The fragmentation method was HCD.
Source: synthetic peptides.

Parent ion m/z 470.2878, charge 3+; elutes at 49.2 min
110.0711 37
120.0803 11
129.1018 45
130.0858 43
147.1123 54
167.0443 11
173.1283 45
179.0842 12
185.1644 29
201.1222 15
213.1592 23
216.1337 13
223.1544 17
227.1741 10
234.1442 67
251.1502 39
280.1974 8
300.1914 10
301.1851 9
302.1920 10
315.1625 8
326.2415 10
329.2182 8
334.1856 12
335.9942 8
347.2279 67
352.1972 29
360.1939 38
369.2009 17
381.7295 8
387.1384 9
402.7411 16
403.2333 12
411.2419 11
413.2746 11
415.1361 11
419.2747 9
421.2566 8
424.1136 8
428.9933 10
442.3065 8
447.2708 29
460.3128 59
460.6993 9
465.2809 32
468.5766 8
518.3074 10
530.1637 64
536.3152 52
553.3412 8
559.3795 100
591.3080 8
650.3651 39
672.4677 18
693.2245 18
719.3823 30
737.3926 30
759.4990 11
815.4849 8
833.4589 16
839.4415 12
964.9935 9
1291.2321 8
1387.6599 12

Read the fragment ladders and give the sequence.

The precursor has m/z 470.2878 and charge 3+, which gives a neutral mass of 1407.842 Da.

Starting from water plus a proton (19.018), the y series reads from the C-terminus:
y1 147.1123: +128.0945 = K
y2 234.1442: +87.0319 = S
y3 347.2279: +113.0837 = L/I
y4 460.3128: +113.0849 = L/I
y5 559.3795: +99.0667 = V
y6 672.4677: +113.0882 = L/I
y7 759.4990: +87.0313 = S
Last y -> MH+ (whole peptide): 649.35 = unidentified residues

Here is the b series, read from the N-terminus and starting from a proton (1.007):
b2 251.1502: +250.1429 = a gap that may be H + L/I (this step gives no order)
b3 352.1972: +101.0470 = T
b4 465.2809: +113.0837 = L/I
b5 536.3152: +71.0343 = A
b6 650.3651: +114.0499 = N
b7 737.3926: +87.0275 = S

These singly charged ions give only part of the sequence: (250.1429 Da)TLANSLVLLSK. L is written for L/I.

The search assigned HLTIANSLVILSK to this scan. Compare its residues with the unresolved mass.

250.1429: HL, 250.143 by calculation
Calculated mass 1407.845 Da; observed 1407.842 Da.

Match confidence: 99%
Fragment matches:
147.11: y1
234.14: y2
347.23: y3
460.31: y4
559.38: y5
280.20: y5++
672.47: y6
759.50: y7
251.15: b2
352.20: b3
465.28: b4
536.32: b5
650.37: b6
737.39: b7
369.20: b7++
129.10: y1-H2O
130.09: y1-NH3
216.13: y2-H2O
329.22: y3-H2O
442.31: y4-H2O
334.19: b3-H2O
447.27: b4-H2O
518.31: b5-H2O
719.38: b7-H2O
360.19: b7-H2O++
833.46: b8-NH3
223.15: a2
173.13: SL-CO internal
185.16: LV-CO internal
201.12: SL internal
213.16: LV internal
227.17: IL internal
300.19: SLV internal
326.24: LVI internal
413.27: SLVI internal
110.07: imm. H